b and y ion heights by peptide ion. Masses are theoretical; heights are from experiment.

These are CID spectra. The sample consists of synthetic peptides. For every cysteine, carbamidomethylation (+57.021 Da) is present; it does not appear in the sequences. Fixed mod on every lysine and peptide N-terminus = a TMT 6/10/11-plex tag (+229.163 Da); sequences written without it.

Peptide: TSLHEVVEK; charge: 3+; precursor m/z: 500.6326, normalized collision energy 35
m/z = 253.163 | y = 20 | ion = y2++
m/z = 302.697 | y = 60 | ion = y3++
m/z = 331.218 | y = 20 | ion = b1
m/z = 334.700 | y = 140 | ion = b4++
m/z = 352.231 | y = 10 | ion = y4++
m/z = 376.276 | y = 440 | ion = y1
m/z = 399.221 | y = 870 | ion = b5++
m/z = 416.753 | y = 70 | ion = y5++
m/z = 418.250 | y = 50 | ion = b2
m/z = 448.756 | y = 1000 | ion = b6++
m/z = 485.282 | y = 380 | ion = y6++
m/z = 505.318 | y = 230 | ion = y2
m/z = 531.334 | y = 60 | ion = b3
m/z = 541.824 | y = 70 | ion = y7++
m/z = 562.811 | y = 350 | ion = b8++
m/z = 585.340 | y = 30 | ion = y8++
m/z = 604.387 | y = 820 | ion = y3
m/z = 668.393 | y = 140 | ion = b4
m/z = 703.455 | y = 320 | ion = y4
m/z = 797.435 | y = 50 | ion = b5
m/z = 832.498 | y = 90 | ion = y5
m/z = 896.504 | y = 30 | ion = b6
m/z = 1169.673 | y = 10 | ion = y8

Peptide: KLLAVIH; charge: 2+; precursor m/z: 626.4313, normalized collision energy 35
m/z = 269.161 | y = 60 | ion = y2
m/z = 368.229 | y = 10 | ion = y3
m/z = 439.266 | y = 20 | ion = y4
m/z = 442.820 | y = 180 | ion = b4++
m/z = 492.355 | y = 700 | ion = b5++
m/z = 548.897 | y = 1000 | ion = b6++
m/z = 552.350 | y = 20 | ion = y5
m/z = 587.428 | y = 20 | ion = b1
m/z = 665.434 | y = 10 | ion = y6
m/z = 700.512 | y = 20 | ion = b2
m/z = 813.596 | y = 40 | ion = b3
m/z = 884.633 | y = 60 | ion = b4
m/z = 983.702 | y = 200 | ion = b5
m/z = 1096.786 | y = 330 | ion = b6

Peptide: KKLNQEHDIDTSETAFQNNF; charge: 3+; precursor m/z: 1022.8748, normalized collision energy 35
m/z = 394.172 | y = 27 | ion = y3
m/z = 522.231 | y = 40 | ion = y4
m/z = 586.410 | y = 40 | ion = b4++
m/z = 587.428 | y = 27 | ion = b1
m/z = 650.439 | y = 40 | ion = b5++
m/z = 669.299 | y = 53 | ion = y5
m/z = 714.961 | y = 120 | ion = b6++
m/z = 740.336 | y = 13 | ion = y6
m/z = 783.490 | y = 120 | ion = b7++
m/z = 841.384 | y = 1000 | ion = y7
m/z = 897.546 | y = 147 | ion = b9++
m/z = 944.686 | y = 27 | ion = b2
m/z = 948.406 | y = 27 | ion = y16++
m/z = 955.059 | y = 600 | ion = b10++
m/z = 970.427 | y = 40 | ion = y8
m/z = 1005.583 | y = 53 | ion = b11++
m/z = 1049.099 | y = 80 | ion = b12++
m/z = 1057.458 | y = 27 | ion = y9
m/z = 1113.620 | y = 320 | ion = b13++
m/z = 1158.506 | y = 53 | ion = y10
m/z = 1164.144 | y = 147 | ion = b14++
m/z = 1199.663 | y = 867 | ion = b15++
m/z = 1273.533 | y = 693 | ion = y11
m/z = 1337.226 | y = 560 | ion = b17++
m/z = 1386.617 | y = 27 | ion = y12
m/z = 1394.248 | y = 107 | ion = b18++
m/z = 1428.914 | y = 27 | ion = b6
m/z = 1638.703 | y = 13 | ion = y14

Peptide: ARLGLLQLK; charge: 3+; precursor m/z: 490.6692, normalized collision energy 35
m/z = 229.158 | y = 111 | ion = b2++
m/z = 301.207 | y = 28 | ion = b1
m/z = 314.211 | y = 56 | ion = b4++
m/z = 365.755 | y = 28 | ion = y4++
m/z = 370.753 | y = 167 | ion = b5++
m/z = 376.276 | y = 1000 | ion = y1
m/z = 427.295 | y = 389 | ion = b6++
m/z = 547.866 | y = 333 | ion = b8++
m/z = 585.400 | y = 28 | ion = y8++
m/z = 617.418 | y = 583 | ion = y3
m/z = 730.502 | y = 139 | ion = y4
m/z = 740.498 | y = 83 | ion = b5
m/z = 853.582 | y = 111 | ion = b6
m/z = 900.608 | y = 28 | ion = y6
m/z = 981.641 | y = 83 | ion = b7
m/z = 1094.725 | y = 56 | ion = b8

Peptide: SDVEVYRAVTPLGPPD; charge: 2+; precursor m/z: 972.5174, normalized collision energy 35
m/z = 328.150 | y = 340 | ion = y3
m/z = 385.172 | y = 150 | ion = y4
m/z = 432.229 | y = 120 | ion = b2
m/z = 498.256 | y = 20 | ion = y5
m/z = 531.298 | y = 150 | ion = b3
m/z = 575.309 | y = 60 | ion = b8++
m/z = 593.317 | y = 10 | ion = y11++
m/z = 595.309 | y = 420 | ion = y6
m/z = 624.843 | y = 70 | ion = b9++
m/z = 642.851 | y = 50 | ion = y12++
m/z = 660.340 | y = 400 | ion = b4
m/z = 675.367 | y = 210 | ion = b10++
m/z = 696.356 | y = 310 | ion = y7
m/z = 707.372 | y = 60 | ion = y13++
m/z = 723.893 | y = 100 | ion = b11++
m/z = 756.906 | y = 60 | ion = y14++
m/z = 759.409 | y = 260 | ion = b5
m/z = 780.435 | y = 630 | ion = b12++
m/z = 808.946 | y = 610 | ion = b13++
m/z = 814.420 | y = 250 | ion = y15++
m/z = 857.472 | y = 410 | ion = b14++
m/z = 866.462 | y = 120 | ion = y9
m/z = 905.999 | y = 260 | ion = b15++
m/z = 922.472 | y = 1000 | ion = b6
m/z = 1022.563 | y = 200 | ion = y10
m/z = 1078.573 | y = 150 | ion = b7
m/z = 1149.610 | y = 110 | ion = b8
m/z = 1185.626 | y = 310 | ion = y11
m/z = 1248.679 | y = 490 | ion = b9
m/z = 1284.695 | y = 320 | ion = y12
m/z = 1349.726 | y = 640 | ion = b10
m/z = 1413.737 | y = 220 | ion = y13
m/z = 1512.806 | y = 100 | ion = y14
m/z = 1559.863 | y = 190 | ion = b12
m/z = 1616.885 | y = 470 | ion = b13
m/z = 1713.937 | y = 20 | ion = b14

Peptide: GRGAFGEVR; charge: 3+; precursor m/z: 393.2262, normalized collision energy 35
m/z = 175.119 | y = 70 | ion = y1
m/z = 222.150 | y = 30 | ion = b2++
m/z = 250.661 | y = 10 | ion = b3++
m/z = 274.187 | y = 550 | ion = y2
m/z = 286.179 | y = 10 | ion = b4++
m/z = 304.164 | y = 30 | ion = y5++
m/z = 359.714 | y = 30 | ion = b5++
m/z = 388.224 | y = 40 | ion = b6++
m/z = 403.230 | y = 10 | ion = y3
m/z = 452.746 | y = 1000 | ion = b7++
m/z = 460.251 | y = 100 | ion = y4
m/z = 502.280 | y = 120 | ion = b8++
m/z = 607.320 | y = 30 | ion = y5
m/z = 735.378 | y = 10 | ion = y7

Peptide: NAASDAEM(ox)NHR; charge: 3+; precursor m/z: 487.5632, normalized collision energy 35
m/z = 175.119 | y = 138 | ion = y1
m/z = 287.132 | y = 138 | ion = y4++
m/z = 312.178 | y = 103 | ion = y2
m/z = 344.213 | y = 69 | ion = b1
m/z = 351.653 | y = 69 | ion = y5++
m/z = 387.172 | y = 1000 | ion = y6++
m/z = 415.250 | y = 448 | ion = b2
m/z = 426.221 | y = 241 | ion = y3
m/z = 444.685 | y = 172 | ion = y7++
m/z = 573.319 | y = 448 | ion = b4
m/z = 643.785 | y = 310 | ion = b10++
m/z = 688.346 | y = 1000 | ion = b5
m/z = 702.299 | y = 241 | ion = y5
m/z = 759.383 | y = 241 | ion = b6
m/z = 773.336 | y = 69 | ion = y6
m/z = 888.426 | y = 172 | ion = b7

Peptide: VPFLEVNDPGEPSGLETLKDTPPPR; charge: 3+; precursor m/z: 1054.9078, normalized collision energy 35
m/z = 329.239 | y = 40 | ion = b1
m/z = 466.277 | y = 40 | ion = y4
m/z = 567.325 | y = 130 | ion = y5
m/z = 573.360 | y = 10 | ion = b3
m/z = 627.374 | y = 20 | ion = y9++
m/z = 682.352 | y = 10 | ion = y6
m/z = 686.444 | y = 20 | ion = b4
m/z = 776.948 | y = 10 | ion = y12++
m/z = 815.486 | y = 100 | ion = b5
m/z = 868.991 | y = 220 | ion = y14++
m/z = 914.555 | y = 30 | ion = b6
m/z = 933.512 | y = 10 | ion = y15++
m/z = 1010.549 | y = 1000 | ion = y17++
m/z = 1028.598 | y = 20 | ion = b7
m/z = 1039.610 | y = 10 | ion = y7
m/z = 1068.063 | y = 10 | ion = y18++
m/z = 1125.084 | y = 30 | ion = y19++
m/z = 1143.625 | y = 360 | ion = b8
m/z = 1174.618 | y = 20 | ion = y20++
m/z = 1239.140 | y = 20 | ion = y21++
m/z = 1241.186 | y = 10 | ion = b19++
m/z = 1253.741 | y = 20 | ion = y9
m/z = 1295.682 | y = 10 | ion = y22++
m/z = 1298.699 | y = 160 | ion = b20++
m/z = 1349.223 | y = 40 | ion = b21++
m/z = 1417.742 | y = 270 | ion = y24++
m/z = 1426.742 | y = 50 | ion = b11
m/z = 1736.974 | y = 30 | ion = y14

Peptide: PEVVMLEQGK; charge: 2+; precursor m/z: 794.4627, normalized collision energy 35
m/z = 327.223 | y = 10 | ion = b1
m/z = 376.276 | y = 277 | ion = y1
m/z = 433.297 | y = 376 | ion = y2
m/z = 456.266 | y = 911 | ion = b2
m/z = 555.334 | y = 881 | ion = b3
m/z = 561.356 | y = 604 | ion = y3
m/z = 631.355 | y = 10 | ion = y9++
m/z = 654.402 | y = 931 | ion = b4
m/z = 690.398 | y = 634 | ion = y4
m/z = 785.443 | y = 1000 | ion = b5
m/z = 803.482 | y = 505 | ion = y5
m/z = 898.527 | y = 535 | ion = b6
m/z = 934.523 | y = 990 | ion = y6
m/z = 1027.570 | y = 644 | ion = b7
m/z = 1033.591 | y = 861 | ion = y7
m/z = 1132.660 | y = 535 | ion = y8
m/z = 1155.628 | y = 257 | ion = b8
m/z = 1212.650 | y = 149 | ion = b9
m/z = 1261.702 | y = 109 | ion = y9